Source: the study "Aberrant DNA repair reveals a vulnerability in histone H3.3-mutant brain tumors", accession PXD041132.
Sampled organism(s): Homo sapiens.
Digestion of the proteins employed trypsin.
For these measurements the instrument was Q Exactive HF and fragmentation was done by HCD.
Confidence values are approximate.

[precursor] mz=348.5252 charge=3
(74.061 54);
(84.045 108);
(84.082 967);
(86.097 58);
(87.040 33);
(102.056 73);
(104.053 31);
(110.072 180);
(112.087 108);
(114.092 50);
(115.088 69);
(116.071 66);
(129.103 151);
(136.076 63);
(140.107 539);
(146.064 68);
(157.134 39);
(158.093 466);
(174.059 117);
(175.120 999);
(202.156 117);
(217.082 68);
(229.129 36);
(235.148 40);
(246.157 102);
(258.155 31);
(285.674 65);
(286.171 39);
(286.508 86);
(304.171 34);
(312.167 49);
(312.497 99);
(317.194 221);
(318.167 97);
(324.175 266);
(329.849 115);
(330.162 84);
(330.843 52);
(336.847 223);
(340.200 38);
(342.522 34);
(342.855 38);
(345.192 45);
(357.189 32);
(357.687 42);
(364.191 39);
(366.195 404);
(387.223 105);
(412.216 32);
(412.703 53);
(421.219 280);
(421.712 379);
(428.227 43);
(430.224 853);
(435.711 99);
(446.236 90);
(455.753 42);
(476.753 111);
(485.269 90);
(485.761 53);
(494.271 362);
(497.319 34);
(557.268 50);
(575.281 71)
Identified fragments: imm. E-H2O (84.045); imm. E (102.056); imm. R-NH3 (112.087); a1 (157.134); y1-NH3 (158.093); y1 (175.120); y2-NH3 (229.129); b3²⁺ (235.148); y2 (246.157); y3 (317.194); p-H2O³⁺ (342.522); p-H2O³⁺ M+1 (342.855); y6-H2O²⁺ (357.189); b5²⁺ (364.191); y6²⁺ (366.195); y7-H2O²⁺ (421.219); y7-NH3²⁺ (421.712); y4-H2O (428.227); y7²⁺ (430.224); y4 (446.236); y5-H2O (557.268); y5 (575.281)
Assignment: K(+56.03)QREEAAR (prob. 85%)
Calculated mass: 1042.5520 Da
Explained intensity: 48%
Source protein: 28 kDa heat- and acid-stable phosphoprotein (PDAP1, Q13442)
Species: Homo sapiens
Neutral mass: 1042.554 Da
Order not shown by the fragments: none